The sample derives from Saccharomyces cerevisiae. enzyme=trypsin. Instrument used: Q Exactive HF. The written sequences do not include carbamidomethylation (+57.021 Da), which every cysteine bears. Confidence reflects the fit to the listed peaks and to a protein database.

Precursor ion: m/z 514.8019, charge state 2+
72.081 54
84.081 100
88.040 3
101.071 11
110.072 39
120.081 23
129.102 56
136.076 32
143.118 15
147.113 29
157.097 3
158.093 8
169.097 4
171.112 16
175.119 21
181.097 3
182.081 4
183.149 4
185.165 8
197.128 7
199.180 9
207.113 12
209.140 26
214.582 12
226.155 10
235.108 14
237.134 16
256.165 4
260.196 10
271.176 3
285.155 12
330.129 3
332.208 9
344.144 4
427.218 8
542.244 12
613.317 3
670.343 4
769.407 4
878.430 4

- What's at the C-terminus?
  Residue: lysine (K).

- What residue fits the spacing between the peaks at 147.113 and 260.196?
  The separation is 113.083, consistent with leucine or isoleucine (L/I) at residue mass 113.084.

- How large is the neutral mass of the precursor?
  By the relation M = (m/z − 1.00728) × 2, M is 1027.589 Da.

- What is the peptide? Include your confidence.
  {"KPTLDDVLK": "98%"}

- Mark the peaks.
  72.081  immonium V
84.081  immonium K-NH3
88.040  immonium D
129.102  y1-H2O
147.113  y1
226.155  b2
260.196  y2
670.343  b6
769.407  b7

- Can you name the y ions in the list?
  y1 and y2.

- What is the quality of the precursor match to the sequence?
  Referenced to the computed m/z of 514.8030, the error is -2.1 ppm.

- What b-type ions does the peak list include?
  b2, b6 and b7.